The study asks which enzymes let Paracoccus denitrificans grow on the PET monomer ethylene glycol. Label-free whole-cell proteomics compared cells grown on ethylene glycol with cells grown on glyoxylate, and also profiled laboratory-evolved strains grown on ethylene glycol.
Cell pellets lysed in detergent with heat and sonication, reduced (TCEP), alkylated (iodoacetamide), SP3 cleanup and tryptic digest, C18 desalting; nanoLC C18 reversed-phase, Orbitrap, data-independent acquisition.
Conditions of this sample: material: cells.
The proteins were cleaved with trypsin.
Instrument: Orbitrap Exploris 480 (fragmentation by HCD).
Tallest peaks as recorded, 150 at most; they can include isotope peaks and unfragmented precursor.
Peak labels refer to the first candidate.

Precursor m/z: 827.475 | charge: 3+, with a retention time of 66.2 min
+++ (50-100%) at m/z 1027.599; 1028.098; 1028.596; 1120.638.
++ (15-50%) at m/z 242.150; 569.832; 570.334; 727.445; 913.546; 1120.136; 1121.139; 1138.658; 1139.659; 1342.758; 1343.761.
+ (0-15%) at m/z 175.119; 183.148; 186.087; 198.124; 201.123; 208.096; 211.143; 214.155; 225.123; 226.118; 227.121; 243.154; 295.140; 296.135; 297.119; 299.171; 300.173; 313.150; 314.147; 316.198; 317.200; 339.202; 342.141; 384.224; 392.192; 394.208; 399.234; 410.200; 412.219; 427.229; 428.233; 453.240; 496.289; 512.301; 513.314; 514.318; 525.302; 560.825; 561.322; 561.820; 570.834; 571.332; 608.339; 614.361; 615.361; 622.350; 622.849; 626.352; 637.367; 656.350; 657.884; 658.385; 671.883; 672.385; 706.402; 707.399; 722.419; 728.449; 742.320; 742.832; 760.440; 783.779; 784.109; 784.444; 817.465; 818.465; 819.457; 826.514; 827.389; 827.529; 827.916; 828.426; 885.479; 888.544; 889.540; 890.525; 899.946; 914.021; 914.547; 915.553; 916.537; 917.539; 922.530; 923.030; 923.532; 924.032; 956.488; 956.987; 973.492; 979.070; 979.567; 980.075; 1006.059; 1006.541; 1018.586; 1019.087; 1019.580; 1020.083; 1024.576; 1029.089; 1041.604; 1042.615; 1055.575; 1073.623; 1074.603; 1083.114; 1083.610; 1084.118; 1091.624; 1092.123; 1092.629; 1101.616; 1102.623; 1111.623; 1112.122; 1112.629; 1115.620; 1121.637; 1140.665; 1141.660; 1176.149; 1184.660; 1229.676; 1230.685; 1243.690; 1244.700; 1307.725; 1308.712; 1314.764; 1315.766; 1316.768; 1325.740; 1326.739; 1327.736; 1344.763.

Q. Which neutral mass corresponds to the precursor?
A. 2479.403 Da, where the mass equals 3 times (m/z − 1.00728).

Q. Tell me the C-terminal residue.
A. Arginine, written R.

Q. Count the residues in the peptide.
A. Number of residues: 23.

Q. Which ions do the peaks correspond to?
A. y1 (175.119) | y4 (513.314) | y5 (614.361) | y6 (727.445) | y8 (913.546) | y9 (1041.604) | y10 (1138.658) | y10^2+ (569.832) | y17^2+ (922.530) | y18^2+ (979.070) | y19^2+ (1027.599) | y20^2+ (1091.624) | y21^2+ (1120.136) | b2 (242.150) | b3 (299.171) | b4 (427.229) | b6 (637.367) | b8 (890.525) | b12 (1243.690) | b12^2+ (622.350) | b13 (1342.758) | b13^2+ (671.883) | y3-NH3 (399.234) | y4-NH3 (496.289) | y9-NH3 (1024.576) | y9-H2O^2+ (512.301) | y10-H2O^2+ (560.825) | y10-NH3^2+ (561.322) | y17-NH3^2+ (914.021) | y19-H2O^2+ (1018.586) | y19-NH3^2+ (1019.087) | y20-NH3^2+ (1083.114) | y21-NH3^2+ (1111.623) | b2-NH3 (225.123) | b4-NH3 (410.200) | b13-NH3 (1325.740) | a2 (214.155) | a13 (1314.764) | PL-CO internal (183.148) | QG internal (186.087) | QP-CO internal (198.124) | PL internal (211.143) | QP internal (226.118) | PQS-H2O internal (295.140) | PQS internal (313.150) | QGQ internal (314.147) | QPL internal (339.202) | VPQS internal (412.219) | PQSVL internal (525.302) | PQSVLT internal (626.352) | QP internal 13C (227.121) | b2 13C (243.154) | b3 13C (300.173) | b4 13C (428.233) | y4 13C (514.318) | y10-NH3^2+ 13C (561.820) | y10^2+ 13C (570.334) | y10^2+ 13C2 (570.834) | y10^2+ 13C3 (571.332) | y5 13C (615.361) | b12^2+ 13C (622.849) | b13^2+ 13C (672.385) | y6 13C (728.449) | y8 13C (914.547) | y8 13C2 (915.553) | y17^2+ 13C (923.030) | y17^2+ 13C2 (923.532) | y17^2+ 13C3 (924.032) | y18^2+ 13C (979.567) | y18^2+ 13C2 (980.075) | y19-NH3^2+ 13C (1019.580) | y19-NH3^2+ 13C2 (1020.083) | y19^2+ 13C (1028.098) | y19^2+ 13C2 (1028.596) | y19^2+ 13C3 (1029.089) | y9 13C (1042.615) | y20-NH3^2+ 13C (1083.610) | y20-NH3^2+ 13C2 (1084.118) | y20^2+ 13C (1092.123) | y20^2+ 13C2 (1092.629) | y21-NH3^2+ 13C (1112.122) | y21-NH3^2+ 13C2 (1112.629) | y21^2+ 13C (1120.638) | y21^2+ 13C2 (1121.139) | y21^2+ 13C3 (1121.637) | y10 13C (1139.659) | y10 13C2 (1140.665) | y10 13C3 (1141.660) | b12 13C (1244.700) | a13 13C (1315.766) | a13 13C2 (1316.768) | b13-NH3 13C (1326.739) | b13-NH3 13C2 (1327.736) | b13 13C (1343.761) | b13 13C2 (1344.763)

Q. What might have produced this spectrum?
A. LQGQPLPRPQAGVPQSVLTPLQR (confidence 99%)